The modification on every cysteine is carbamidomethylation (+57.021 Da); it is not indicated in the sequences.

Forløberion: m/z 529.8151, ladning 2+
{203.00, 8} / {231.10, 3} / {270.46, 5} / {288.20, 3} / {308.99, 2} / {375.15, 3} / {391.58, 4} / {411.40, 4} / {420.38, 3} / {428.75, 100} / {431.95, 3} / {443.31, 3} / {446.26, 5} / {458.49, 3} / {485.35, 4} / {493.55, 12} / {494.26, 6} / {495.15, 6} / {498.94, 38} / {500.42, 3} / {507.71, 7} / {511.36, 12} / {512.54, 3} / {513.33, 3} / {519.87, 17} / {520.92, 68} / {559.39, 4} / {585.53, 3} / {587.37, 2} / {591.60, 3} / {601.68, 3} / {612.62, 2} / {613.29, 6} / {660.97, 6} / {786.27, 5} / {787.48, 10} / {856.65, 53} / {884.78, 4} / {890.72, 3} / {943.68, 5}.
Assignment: TTPSIIALSR - fairly high, 95%
Chemical formula: C46H83N13O15 | Error: +2.3 ppm | Share of listed intensity explained: 58% | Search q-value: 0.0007 | Protein match: transketolase (M408DRAFT_329982, A0A0C3ASL1) | Residues: 477-486 | Observed mass: 1057.616 Da
What each peak is:
y3 +LSR	375.15
y4 +A	446.26
y5 +I	559.39
y8 +PSI	856.65
y8 2+	428.75
b2 +TT	203.00
b5 +PSI	500.42
b6 +I	613.29
precursor-H2O 2+	520.92

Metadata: Sample: Serendipita vermifera MAFF 305830. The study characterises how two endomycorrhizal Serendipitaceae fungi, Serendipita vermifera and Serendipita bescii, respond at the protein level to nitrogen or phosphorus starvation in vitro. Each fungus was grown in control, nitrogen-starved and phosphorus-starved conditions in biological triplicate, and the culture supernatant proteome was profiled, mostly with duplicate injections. Recorded for this sample: method: 2D LC-MS/MS, LTQ Orbitrap. The digest was prepared with trypsin. MS2 resolution: low (0.5 m/z tolerance).